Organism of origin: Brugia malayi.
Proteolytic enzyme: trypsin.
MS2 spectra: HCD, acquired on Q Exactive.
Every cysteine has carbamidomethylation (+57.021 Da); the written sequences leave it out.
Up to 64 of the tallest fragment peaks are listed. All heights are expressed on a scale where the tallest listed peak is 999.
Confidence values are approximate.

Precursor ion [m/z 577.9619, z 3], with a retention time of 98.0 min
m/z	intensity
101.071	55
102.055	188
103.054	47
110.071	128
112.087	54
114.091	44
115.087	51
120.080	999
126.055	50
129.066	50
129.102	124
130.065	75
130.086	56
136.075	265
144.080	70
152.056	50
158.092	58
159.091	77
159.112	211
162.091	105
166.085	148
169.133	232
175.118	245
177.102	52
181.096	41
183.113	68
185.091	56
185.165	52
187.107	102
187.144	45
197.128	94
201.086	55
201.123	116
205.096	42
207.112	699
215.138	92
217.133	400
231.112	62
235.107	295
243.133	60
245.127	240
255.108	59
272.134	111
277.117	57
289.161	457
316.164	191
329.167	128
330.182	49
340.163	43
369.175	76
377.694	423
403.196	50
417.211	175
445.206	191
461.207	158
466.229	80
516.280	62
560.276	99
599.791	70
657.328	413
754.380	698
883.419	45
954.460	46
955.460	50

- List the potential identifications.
  SFLSVPFAEPPVGDNR
P(correct): 99%

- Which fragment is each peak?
  175.12	y1
289.16	y2
461.21	y4
560.28	y5
657.33	y6
329.17	y6²⁺
754.38	y7
377.69	y7²⁺
883.42	y8
954.46	y9
599.79	y11²⁺
235.11	b2
158.09	y1-NH3
272.13	y2-NH3
330.18	b3-H2O
417.21	b4-H2O
516.28	b5-H2O
207.11	a2
159.11	int SV-CO
169.13	int VP-CO
183.11	int LS-H2O
187.11	int SV
197.13	int VP
201.09	int AE
201.12	int LS
217.13	int PF-CO
245.13	int PF
316.16	int PFA
369.18	int PVGD
445.21	int PFAE
466.23	int PPVGD
102.06	imm. E
112.09	imm. R-NH3
120.08	imm. F
955.46	y9 13C

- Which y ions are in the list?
  y1, y2, y4, y5, y6, y7, y8, y9 and y11.

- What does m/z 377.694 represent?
  That's y7²⁺ at m/z 377.694, in other words the last 7 residues (PPVGDNR), charge 2+.